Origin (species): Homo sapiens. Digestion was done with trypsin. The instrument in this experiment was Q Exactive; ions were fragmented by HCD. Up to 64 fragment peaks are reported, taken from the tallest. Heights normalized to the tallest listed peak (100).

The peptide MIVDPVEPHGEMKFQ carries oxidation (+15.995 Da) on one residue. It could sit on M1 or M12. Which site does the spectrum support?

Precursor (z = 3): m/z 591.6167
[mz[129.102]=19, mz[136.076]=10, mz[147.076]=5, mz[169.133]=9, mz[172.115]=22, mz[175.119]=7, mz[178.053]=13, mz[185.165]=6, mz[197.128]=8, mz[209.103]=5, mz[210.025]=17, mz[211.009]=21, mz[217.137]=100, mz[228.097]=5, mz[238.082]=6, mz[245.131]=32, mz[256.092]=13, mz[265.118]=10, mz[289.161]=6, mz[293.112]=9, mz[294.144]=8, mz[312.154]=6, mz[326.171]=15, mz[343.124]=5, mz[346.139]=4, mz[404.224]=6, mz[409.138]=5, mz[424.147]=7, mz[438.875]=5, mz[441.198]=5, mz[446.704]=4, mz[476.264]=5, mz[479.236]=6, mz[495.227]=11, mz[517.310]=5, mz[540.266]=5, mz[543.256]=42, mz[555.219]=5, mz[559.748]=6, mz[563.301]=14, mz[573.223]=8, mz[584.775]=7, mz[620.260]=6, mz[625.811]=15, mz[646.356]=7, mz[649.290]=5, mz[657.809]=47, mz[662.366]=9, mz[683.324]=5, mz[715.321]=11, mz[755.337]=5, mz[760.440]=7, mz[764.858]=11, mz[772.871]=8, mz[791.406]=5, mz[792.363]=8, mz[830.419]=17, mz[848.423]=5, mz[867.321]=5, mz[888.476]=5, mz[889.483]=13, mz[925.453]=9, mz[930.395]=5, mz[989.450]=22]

The site is M12, that is, MIVDPVEPHGEM(ox)KFQ. b2+ at 245.131, y11++ at 657.809 and y8+ at 989.450 will fit M12 but will not fit M1.

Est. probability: 98%
Labelled peaks:
| m/z | ion |
|---|---|
| 217.137 | a2+ |
| 657.809 | y11++ |
| 245.131 | b2+ |
| 989.450 | y8+ |
| 326.171 | internal-PVE |
| 625.811 | y11-CH4SO++ |
| 764.858 | y13++ |
| 715.321 | y12++ |
| 495.227 | y8++ |
| 925.453 | y8-CH4SO+ |
| 294.144 | y2+ |
| 312.154 | internal-VDP |
| 559.748 | y9++ |
| 441.198 | internal-DPVE |
| 147.076 | y1+ |
| 649.290 | y11-NH3++ |
| 683.324 | y12-CH4SO++ |
| 755.337 | y6+ |
| 446.704 | y7++ |